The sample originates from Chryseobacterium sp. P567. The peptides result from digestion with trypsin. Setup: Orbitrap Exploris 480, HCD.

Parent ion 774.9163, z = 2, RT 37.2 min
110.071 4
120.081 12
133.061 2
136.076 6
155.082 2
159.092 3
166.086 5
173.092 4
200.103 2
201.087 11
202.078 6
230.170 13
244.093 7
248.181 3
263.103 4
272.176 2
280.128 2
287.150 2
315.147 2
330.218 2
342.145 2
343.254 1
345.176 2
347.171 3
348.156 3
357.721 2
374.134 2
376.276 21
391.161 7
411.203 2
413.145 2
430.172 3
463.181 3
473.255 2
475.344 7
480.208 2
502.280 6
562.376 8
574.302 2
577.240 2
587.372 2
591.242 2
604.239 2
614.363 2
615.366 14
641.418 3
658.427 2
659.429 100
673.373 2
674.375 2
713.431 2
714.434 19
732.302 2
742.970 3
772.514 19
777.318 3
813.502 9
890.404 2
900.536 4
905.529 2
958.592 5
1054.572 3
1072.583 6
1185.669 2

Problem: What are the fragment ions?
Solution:
120.081	immonium F
159.092	immonium W
173.092	a_2
201.087	b_2
230.170	cleaved tag
244.093	internal DQ
263.103	internal FD
287.150	internal QW-CO
315.147	internal QW
348.156	b_3
376.276	y_1
391.161	internal FDQ
430.172	internal DQW
463.181	b_4
475.344	y_2
562.376	y_3
577.240	internal FDQW
591.242	b_5
641.418	y_4-H2O
659.429	y_4
772.514	y_5
777.318	b_6
890.404	b_7
958.592	y_6

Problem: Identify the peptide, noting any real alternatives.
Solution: AEFDQWLPSVK[TMT6plex] (confident)

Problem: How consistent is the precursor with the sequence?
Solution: Taking 774.9166 as the calculated m/z, the error equals -0.4 ppm.

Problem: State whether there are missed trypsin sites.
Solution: No, none.

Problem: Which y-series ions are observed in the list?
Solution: y1, y2, y3, y4, y5 and y6.